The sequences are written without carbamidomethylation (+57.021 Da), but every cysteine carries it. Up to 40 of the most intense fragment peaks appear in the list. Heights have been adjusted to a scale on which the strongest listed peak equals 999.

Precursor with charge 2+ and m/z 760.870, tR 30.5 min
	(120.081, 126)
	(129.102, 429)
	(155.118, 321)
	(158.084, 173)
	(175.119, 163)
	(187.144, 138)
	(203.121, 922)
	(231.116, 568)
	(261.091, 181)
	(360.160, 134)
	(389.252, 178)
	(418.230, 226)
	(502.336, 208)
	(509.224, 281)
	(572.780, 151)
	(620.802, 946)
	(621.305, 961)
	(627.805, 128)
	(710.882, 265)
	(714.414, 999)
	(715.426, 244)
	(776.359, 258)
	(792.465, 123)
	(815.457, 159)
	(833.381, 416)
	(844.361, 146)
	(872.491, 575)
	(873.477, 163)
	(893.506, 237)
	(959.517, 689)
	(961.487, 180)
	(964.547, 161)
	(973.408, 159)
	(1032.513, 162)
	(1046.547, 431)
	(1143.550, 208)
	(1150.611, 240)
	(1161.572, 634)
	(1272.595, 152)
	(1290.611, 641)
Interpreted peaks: y1 175.119; y3 389.252; y4 502.336; y6 714.414; y7 815.457; y8 872.491; y9 959.517; y10 1046.547; y11 1161.572; y12 1290.611; b2 231.116; b3 360.160; y11-H2O 1143.550; y11-NH3++ 572.780; y12-H2O 1272.595; a2 203.121; int(ME) 261.091
Leading candidate: VMEN(+0.98)SSGTPDILTR, 0.99
PTMs: deamidation on N4
Elemental formula: C62H105N17O25S
Matched intensity: 52%
Cleavages seen: 10 of 13
Source protein: Aurora kinase B (AURKB, Q96GD4)
Precursor neutral mass: 1519.725 Da
Residues whose order the peaks leave open: V1-M2, P9-D10, L12-T13

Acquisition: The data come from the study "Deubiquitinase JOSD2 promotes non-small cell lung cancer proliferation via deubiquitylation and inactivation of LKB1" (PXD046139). Biological source: Homo sapiens. The digesting enzyme was trypsin. Spectra were acquired by HCD fragmentation; the instrument was Q Exactive Plus.